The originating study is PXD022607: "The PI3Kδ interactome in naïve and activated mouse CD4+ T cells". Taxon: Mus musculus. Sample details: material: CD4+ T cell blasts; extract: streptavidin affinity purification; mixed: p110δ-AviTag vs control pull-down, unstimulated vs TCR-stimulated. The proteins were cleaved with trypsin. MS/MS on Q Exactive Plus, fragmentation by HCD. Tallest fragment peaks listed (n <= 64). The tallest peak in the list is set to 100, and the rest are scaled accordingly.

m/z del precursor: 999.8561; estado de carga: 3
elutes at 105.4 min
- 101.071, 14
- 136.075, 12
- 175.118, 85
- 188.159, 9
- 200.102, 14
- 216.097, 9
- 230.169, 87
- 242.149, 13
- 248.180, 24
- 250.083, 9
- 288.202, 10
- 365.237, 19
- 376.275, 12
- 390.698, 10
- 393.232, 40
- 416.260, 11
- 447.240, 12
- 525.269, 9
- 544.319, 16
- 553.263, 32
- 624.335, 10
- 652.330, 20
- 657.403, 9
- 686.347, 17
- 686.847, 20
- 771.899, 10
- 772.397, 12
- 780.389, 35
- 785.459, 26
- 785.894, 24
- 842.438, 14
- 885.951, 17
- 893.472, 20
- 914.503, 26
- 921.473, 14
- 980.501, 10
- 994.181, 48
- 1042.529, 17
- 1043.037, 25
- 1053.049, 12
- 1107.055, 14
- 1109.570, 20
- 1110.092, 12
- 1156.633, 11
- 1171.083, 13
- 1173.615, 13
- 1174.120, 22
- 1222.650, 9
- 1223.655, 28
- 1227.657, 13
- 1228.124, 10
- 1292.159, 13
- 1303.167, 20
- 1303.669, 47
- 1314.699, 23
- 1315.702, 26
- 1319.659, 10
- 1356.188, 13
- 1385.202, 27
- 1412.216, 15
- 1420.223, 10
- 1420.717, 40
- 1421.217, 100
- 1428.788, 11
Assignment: no peptide assigned
Neutral mass: 2996.546 Da